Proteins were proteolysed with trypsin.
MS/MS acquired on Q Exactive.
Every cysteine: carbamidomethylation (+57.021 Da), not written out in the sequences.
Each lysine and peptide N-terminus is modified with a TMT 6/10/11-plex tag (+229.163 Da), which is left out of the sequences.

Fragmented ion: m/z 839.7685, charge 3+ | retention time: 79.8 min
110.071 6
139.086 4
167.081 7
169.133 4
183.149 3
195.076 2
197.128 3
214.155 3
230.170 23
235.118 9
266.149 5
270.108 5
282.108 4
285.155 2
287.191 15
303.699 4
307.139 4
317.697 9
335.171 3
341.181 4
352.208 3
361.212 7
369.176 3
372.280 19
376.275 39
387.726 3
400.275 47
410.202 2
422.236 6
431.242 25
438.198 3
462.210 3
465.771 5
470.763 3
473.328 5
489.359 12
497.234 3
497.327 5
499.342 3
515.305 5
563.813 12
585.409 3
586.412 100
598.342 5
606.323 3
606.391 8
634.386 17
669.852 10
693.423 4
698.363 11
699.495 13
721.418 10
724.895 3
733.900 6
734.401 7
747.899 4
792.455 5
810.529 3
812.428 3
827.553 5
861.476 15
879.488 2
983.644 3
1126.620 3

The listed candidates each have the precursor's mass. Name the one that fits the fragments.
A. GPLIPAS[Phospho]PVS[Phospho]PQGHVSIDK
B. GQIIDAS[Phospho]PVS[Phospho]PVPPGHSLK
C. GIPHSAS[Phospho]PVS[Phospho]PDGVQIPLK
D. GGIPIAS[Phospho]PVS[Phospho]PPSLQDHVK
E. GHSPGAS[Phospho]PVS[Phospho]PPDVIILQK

GIPHSAS[Phospho]PVS[Phospho]PDGVQIPLK (C).

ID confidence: very strong
Fragment assignments: H immonium (110.071); PV-CO internal (169.133); PV internal (197.128); intact tag (230.170); PH internal (235.118); PDG internal (270.108); GVQ internal (285.155); b1 (287.191); b4++ (317.697); b5-H2O++ (352.208); b5++ (361.212); PDGV internal (369.176); a2 (372.280); y1 (376.275); b6-H2O++ (387.726); b2 (400.275); b7-H3PO4++ (431.242); y2 (489.359); PDGVQ internal (497.234); b3 (497.327); y3 (586.412); a4 (606.391); b4 (634.386); a5 (693.423); y4 (699.495); b5 (721.418); b6 (792.455); y5-NH3 (810.529); y5 (827.553); b7-H3PO4 (861.476); y7 (983.644)